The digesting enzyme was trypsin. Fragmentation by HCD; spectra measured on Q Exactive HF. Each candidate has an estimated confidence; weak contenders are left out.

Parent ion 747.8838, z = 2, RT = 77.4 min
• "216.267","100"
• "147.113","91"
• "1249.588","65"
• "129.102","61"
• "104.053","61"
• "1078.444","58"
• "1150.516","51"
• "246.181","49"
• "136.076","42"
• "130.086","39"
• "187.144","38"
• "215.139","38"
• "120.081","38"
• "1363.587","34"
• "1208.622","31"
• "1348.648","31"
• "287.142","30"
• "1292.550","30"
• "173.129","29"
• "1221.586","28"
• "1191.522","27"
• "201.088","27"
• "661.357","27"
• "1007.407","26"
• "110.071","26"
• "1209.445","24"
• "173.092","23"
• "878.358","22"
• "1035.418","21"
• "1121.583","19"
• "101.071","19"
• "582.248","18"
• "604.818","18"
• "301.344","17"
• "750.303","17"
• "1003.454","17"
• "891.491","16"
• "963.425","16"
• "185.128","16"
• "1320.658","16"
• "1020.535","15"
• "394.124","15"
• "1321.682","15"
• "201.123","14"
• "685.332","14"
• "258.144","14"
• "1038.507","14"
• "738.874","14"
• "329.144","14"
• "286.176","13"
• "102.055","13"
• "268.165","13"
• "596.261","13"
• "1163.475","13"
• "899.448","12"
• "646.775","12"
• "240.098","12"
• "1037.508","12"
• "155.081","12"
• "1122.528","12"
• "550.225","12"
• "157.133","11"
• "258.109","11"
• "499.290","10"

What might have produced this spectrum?
(+42.01)-MLSTEGREGFVVK, probability 0.99

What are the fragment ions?
102.055 (Imm-E); 104.053 (Imm-M); 120.081 (Imm-F); 129.102 (y1-H2O+); 130.086 (y1-NH3+); 147.113 (y1+); 246.181 (y2+); 287.142 (b2+); 604.818 (y11++); 661.357 (y12++); 738.874 (precursor-H2O++); 891.491 (y8+); 1003.454 (b9+); 1020.535 (y9+); 1121.583 (y10+); 1122.528 (a10+); 1150.516 (b10+); 1208.622 (y11+); 1221.586 (a11+); 1249.588 (b11+); 1320.658 (a12+); 1348.648 (b12+)

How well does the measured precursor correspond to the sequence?
By calculation the m/z is 747.8847, which means an error of -1.2 ppm.

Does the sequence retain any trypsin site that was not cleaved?
Yes, 1: after R7.